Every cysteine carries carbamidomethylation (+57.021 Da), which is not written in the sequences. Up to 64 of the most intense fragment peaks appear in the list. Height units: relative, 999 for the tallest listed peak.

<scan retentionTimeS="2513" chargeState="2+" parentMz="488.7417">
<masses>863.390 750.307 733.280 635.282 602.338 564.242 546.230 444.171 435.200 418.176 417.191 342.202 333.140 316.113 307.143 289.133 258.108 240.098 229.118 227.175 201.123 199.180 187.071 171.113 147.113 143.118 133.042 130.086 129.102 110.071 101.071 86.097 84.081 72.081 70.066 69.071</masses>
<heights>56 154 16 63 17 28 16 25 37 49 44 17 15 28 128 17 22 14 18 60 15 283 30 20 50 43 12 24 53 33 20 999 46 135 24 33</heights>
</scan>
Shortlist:
1. ILDAEQCK (prob. 0.99)
Molecular formula: C40H69N11O15S
Calculated monoisotopic mass: 975.4695 Da
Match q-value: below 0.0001
Protein match: Cytosol aminopeptidase domain-containing protein (LOC100808230, I1N7G4)
Organism: Glycine max
Peak assignments: imm(K-NH3) at 84.081, imm(L/I) at 86.097, imm(Q) at 101.071, y1-H2O at 129.102, y1-NH3 at 130.086, imm(C(cam)) at 133.042, y1 at 147.113, internal DA at 187.071, a2 at 199.180, internal LD-CO at 201.123, b2 at 227.175, internal LD at 229.118, internal EQ-H2O at 240.098, internal EQ at 258.108, y2-H2O at 289.133, y2 at 307.143, internal DAE at 316.113, b3 at 342.202, y3-H2O at 417.191, y3-NH3 at 418.176, y3 at 435.200, internal DAEQ at 444.171, y4-H2O at 546.230, y4 at 564.242, y5 at 635.282, y6-NH3 at 733.280, y6 at 750.307, y7 at 863.390

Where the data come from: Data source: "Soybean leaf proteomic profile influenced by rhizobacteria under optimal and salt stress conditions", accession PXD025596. The sample was taken from Glycine max. Sample conditions: material: leaf; setting: growth chamber, vermiculite; time: 28 days after planting. Enzymatic digestion was performed using trypsin. Spectrometer: Q Exactive HF.